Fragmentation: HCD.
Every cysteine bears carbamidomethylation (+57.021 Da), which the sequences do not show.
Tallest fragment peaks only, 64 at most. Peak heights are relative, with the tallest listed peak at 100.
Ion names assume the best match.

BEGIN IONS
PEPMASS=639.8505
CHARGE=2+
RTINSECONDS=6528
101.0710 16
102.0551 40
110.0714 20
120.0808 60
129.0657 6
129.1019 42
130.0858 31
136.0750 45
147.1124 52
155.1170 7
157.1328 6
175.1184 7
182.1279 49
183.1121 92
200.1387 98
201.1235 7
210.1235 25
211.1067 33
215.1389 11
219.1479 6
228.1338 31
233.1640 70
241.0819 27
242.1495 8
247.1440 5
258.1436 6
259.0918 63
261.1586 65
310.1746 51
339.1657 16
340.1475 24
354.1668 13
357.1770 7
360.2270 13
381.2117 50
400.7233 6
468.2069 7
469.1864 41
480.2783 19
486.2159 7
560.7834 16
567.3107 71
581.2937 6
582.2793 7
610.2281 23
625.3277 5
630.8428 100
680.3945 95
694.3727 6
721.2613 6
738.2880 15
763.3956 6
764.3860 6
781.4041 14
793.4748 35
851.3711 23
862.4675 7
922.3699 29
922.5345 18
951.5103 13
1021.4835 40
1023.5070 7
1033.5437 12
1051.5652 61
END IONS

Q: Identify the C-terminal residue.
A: K = lysine.

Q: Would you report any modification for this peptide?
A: None to report.

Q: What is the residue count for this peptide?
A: A total of 11 residues.

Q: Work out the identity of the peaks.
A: [(147.1124, "y1"), (310.1746, "y2"), (381.2117, "y3"), (480.2783, "y4"), (567.3107, "y5"), (680.3945, "y6"), (793.4748, "y7"), (922.5345, "y8"), (1051.5652, "y9"), (228.1338, "b2"), (357.1770, "b3"), (486.2159, "b4"), (129.1019, "y1-H2O"), (130.0858, "y1-NH3"), (1033.5437, "y9-H2O"), (210.1235, "b2-H2O"), (211.1067, "b2-NH3"), (339.1657, "b3-H2O"), (340.1475, "b3-NH3"), (468.2069, "b4-H2O"), (469.1864, "b4-NH3"), (581.2937, "b5-H2O"), (582.2793, "b5-NH3"), (694.3727, "b6-H2O"), (781.4041, "b7-H2O"), (951.5103, "b9-H2O"), (101.0710, "a1"), (200.1387, "a2"), (630.8428, "parent-H2O(2+)"), (183.1121, "int. LS-H2O"), (201.1235, "int. LS"), (241.0819, "int. EE-H2O"), (258.1436, "int. SVA"), (259.0918, "int. EE"), (102.0551, "immonium E"), (136.0750, "immonium Y")]

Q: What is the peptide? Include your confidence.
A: QVEEILSVAYK
Match confidence: very strong
Other candidates: -

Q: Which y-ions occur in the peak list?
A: y1, y2, y3, y4, y5, y6, y7, y8 and y9.

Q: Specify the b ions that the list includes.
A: b2, b3 and b4.